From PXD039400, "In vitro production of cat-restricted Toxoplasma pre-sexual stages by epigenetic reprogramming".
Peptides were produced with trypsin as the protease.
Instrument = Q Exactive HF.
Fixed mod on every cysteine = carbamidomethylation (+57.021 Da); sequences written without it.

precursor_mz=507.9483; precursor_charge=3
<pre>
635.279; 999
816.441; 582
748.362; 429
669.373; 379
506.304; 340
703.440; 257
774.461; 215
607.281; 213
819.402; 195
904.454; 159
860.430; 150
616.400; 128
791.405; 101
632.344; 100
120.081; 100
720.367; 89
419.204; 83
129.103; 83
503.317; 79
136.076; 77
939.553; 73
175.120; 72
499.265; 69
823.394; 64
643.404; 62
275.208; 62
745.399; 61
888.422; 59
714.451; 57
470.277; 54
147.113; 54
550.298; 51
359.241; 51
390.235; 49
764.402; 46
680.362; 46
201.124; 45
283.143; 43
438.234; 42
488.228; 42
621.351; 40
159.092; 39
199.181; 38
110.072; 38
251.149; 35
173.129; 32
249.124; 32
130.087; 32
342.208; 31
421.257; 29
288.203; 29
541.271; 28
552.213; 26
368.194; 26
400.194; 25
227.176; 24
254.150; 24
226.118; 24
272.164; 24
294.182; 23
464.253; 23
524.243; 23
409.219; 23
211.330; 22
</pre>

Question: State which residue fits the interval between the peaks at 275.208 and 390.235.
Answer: The step is 115.027; aspartate (D) has residue mass 115.027 and matches it.

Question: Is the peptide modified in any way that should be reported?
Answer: Negative.

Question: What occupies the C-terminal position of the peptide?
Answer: That is lysine (K).

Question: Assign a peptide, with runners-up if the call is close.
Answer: RFDSELASLLDKK - high

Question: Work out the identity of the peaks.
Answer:
120.081	F immonium
129.103	y1-H2O
130.087	y1-NH3
147.113	y1
173.129	SL-CO internal
199.181	LL-CO internal
201.124	SL internal
227.176	LL internal
275.208	y2
390.235	y3
419.204	b3
488.228	b4-H2O
503.317	y4
607.281	a5
616.400	y5
635.279	b5
703.440	y6
720.367	a6
748.362	b6
791.405	a7
819.402	b7
888.422	b8-H2O

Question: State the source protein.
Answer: DNA mismatch repair protein, putative (BN1205_073500, B9QB13, Toxoplasma gondii), residues 421 to 433.

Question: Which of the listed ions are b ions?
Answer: b3, b5, b6 and b7.